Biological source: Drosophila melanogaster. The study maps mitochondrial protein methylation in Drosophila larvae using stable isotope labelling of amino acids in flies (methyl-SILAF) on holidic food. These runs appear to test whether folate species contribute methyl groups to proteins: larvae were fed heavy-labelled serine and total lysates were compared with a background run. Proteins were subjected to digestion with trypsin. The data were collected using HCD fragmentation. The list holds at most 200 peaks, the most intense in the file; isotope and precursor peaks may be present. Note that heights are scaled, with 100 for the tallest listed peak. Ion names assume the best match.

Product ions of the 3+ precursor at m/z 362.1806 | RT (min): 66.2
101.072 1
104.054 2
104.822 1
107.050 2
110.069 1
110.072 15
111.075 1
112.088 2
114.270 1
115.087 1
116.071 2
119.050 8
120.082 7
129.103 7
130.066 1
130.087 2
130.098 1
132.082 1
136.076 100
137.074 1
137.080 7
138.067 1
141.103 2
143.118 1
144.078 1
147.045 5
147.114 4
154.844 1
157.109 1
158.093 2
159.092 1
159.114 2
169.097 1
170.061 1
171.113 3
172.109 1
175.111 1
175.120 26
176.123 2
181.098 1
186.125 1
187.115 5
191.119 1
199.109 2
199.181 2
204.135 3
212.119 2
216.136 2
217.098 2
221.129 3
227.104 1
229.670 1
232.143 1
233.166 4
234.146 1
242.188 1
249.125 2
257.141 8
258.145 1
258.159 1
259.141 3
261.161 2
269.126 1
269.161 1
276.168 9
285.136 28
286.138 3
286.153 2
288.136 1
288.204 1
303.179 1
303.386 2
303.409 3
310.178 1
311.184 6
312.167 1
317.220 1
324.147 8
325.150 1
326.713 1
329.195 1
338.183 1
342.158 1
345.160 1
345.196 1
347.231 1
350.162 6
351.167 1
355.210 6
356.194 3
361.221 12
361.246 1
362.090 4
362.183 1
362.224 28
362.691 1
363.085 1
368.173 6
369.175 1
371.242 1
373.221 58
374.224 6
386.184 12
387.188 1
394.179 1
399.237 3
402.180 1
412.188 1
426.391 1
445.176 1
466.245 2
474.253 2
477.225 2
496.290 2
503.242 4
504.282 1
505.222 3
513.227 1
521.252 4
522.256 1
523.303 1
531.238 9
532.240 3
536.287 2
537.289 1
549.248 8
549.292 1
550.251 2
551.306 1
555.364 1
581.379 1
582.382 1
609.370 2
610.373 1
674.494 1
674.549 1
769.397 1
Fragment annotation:
- 175.120: y_1
- 276.168: y_2
- 373.221: y_3
- 187.115: y_3²⁺
- 536.287: y_4
- 285.136: b_2
- 386.184: b_3
- 549.248: b_4
- 157.109: y_1-H2O
- 158.093: y_1-NH3
- 258.159: y_2-H2O
- 259.141: y_2-NH3
- 355.210: y_3-H2O
- 356.194: y_3-NH3
- 368.173: b_3-H2O
- 531.238: b_4-H2O
- 257.141: a_2
- 521.252: a_4
- 362.183: precursor³⁺
- 171.113: internal PT-CO
- 181.098: internal PT-H2O
- 199.109: internal PT
- 221.129: internal FT-CO
- 249.125: internal FT
- 394.179: internal FTY-H2O
- 412.188: internal FTY
- 110.072: imm(H)
- 112.088: imm(R-NH3)
- 120.082: imm(F)
- 136.076: imm(Y)
- 111.075: imm(H) M+1
- 137.080: imm(Y) M+1
- 176.123: y_1 M+1
- 258.145: a_2 M+1
- 286.138: b_2 M+1
- 369.175: b_3-H2O M+1
- 374.224: y_3 M+1
- 387.188: b_3 M+1
- 522.256: a_4 M+1
- 532.240: b_4-H2O M+1
- 537.289: y_4 M+1
- 550.251: b_4 M+1
Leading candidate: HFTYYPTR (99%)
Mods: none | Error: +5.7 ppm | Bonds covered: 6 of 7 | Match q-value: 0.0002 | Peptide ends: one end was not made by the enzyme | Order not fixed by the main ion series: H1-F2